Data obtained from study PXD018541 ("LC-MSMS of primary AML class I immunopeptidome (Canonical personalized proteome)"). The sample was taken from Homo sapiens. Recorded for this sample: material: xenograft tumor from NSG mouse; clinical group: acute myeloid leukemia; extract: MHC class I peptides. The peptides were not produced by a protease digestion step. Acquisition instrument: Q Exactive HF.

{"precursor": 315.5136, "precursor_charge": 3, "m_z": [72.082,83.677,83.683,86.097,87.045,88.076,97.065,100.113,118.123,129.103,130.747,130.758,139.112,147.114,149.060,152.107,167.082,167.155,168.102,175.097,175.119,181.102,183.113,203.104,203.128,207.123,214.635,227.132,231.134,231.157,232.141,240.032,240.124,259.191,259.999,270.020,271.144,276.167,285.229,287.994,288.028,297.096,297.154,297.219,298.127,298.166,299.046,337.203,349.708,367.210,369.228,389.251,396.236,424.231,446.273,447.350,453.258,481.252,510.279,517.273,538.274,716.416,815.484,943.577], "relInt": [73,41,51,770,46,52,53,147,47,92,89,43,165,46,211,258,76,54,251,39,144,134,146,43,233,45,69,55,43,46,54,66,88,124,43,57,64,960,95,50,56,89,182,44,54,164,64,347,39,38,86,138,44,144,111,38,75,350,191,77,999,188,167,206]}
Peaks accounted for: 175.12 y(1), 276.17 y(2), 389.25 y(3), 446.27 y(4), 716.42 y(7), 815.48 y(8), 214.64 y(4)-H2O++, 349.71 y(7)-H2O++, 367.21 b(3)-H2O, 424.23 b(4)-H2O, 481.25 b(5)-H2O, 538.27 b(6)-H2O, 72.08 V immonium, 86.10 L/I immonium
Assignment: EVRGGGLTR
Reliability: almost certain, 99%
Lower-ranked matches: -
Formula: C38H69N15O13; Theoretical neutral mass: 943.5199 Da; Source protein: SKA complex subunit 1 (SKA1, Q96BD8)